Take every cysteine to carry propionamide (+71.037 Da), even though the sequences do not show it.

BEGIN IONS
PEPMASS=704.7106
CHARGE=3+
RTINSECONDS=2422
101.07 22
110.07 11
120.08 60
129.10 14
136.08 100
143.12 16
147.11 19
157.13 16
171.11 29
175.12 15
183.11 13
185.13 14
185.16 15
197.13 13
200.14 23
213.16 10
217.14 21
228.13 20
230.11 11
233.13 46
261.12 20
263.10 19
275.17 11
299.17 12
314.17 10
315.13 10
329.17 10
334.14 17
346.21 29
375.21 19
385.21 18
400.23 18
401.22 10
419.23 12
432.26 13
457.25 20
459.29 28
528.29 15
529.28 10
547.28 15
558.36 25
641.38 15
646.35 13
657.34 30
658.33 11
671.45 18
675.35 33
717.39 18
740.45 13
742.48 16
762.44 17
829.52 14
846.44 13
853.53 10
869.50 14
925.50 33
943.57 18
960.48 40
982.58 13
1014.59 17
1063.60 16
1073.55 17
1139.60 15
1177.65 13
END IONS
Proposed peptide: QVAFTQPYYANSAIVIAQK
Posterior probability: 0.99
Alternative assignments: none found
Modified residues: none; Calculated mass: 2111.1051 Da; Explained intensity: 58%; Bonds covered: 14 of 18; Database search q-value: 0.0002; Precursor neutral mass: 2111.110 Da; Residues whose order the peaks leave open: Q1-V2, F4-T5, P7-Y8, A10-N11
Fragment assignments:
mz,ion
136.08,immonium Y
120.08,immonium F
233.13,internal PY-CO
675.35,b6+
657.34,b6-H2O+
171.11,internal VA
346.21,y3+
459.29,y4+
558.36,y5+
200.14,a2+
101.07,a1+
228.13,b2+
261.12,internal PY
147.11,y1+
671.45,y6+
1014.59,y10+
742.48,y7+
143.12,internal VA-CO
157.13,internal AI-CO
547.28,b5+
185.16,internal IV-CO
829.52,y8+
185.13,internal AI
129.10,y1-H2O+
1177.65,y11+
419.23,internal VAFT
299.17,b3+
275.17,y2+
230.11,internal TQ
213.16,internal IV
529.28,b5-H2O+
Likely co-fragmented peptide: FNAINEAVDAVSR (2+), giving y1+ 175.12, y4+ 432.26, y6+ 646.35, y7+ 717.39, y8+ 846.44, y9+ 960.48, y10+ 1073.55

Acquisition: The proteins had been digested by trypsin. Measurements were performed with Q Exactive as the instrument.